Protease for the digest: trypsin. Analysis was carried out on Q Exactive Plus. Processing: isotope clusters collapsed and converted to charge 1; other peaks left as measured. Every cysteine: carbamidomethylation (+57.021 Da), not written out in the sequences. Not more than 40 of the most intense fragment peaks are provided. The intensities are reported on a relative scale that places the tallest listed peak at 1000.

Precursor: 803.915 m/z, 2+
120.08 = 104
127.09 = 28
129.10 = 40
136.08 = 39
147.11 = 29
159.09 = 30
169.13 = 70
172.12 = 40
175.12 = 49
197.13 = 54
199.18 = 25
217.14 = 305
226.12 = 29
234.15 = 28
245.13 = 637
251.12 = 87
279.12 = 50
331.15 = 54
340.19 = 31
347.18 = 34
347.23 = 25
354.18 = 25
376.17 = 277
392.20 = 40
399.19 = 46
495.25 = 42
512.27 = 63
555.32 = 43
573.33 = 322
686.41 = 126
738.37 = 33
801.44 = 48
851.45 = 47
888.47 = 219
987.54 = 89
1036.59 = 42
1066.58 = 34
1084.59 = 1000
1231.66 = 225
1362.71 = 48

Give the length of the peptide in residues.
It contains 14 residues.

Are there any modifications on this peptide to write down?
Negative.

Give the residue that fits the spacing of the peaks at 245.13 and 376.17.
That is a gap of 131.04, so it matches methionine (M) (residue mass 131.04).

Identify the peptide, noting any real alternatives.
* MLMFPVSDLPELSK [99%]

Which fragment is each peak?
ion	m/z
y10	1084.59
b2	245.13
y5	573.33
a2	217.14
b3	376.17
y11	1231.66
y8	888.47
y6	686.41
imm. F	120.08
y9	987.54
MF-CO internal	251.12
PV-CO internal	169.13
PVSDL internal	512.27
PV internal	197.13
MF internal	279.12
y7	801.44
y12	1362.71
PVSD internal	399.19
y5-H2O	555.32
LMF internal	392.20
y1-H2O	129.10
y10-H2O	1066.58
LPE internal	340.19
y1	147.11
y2	234.15
y3	347.23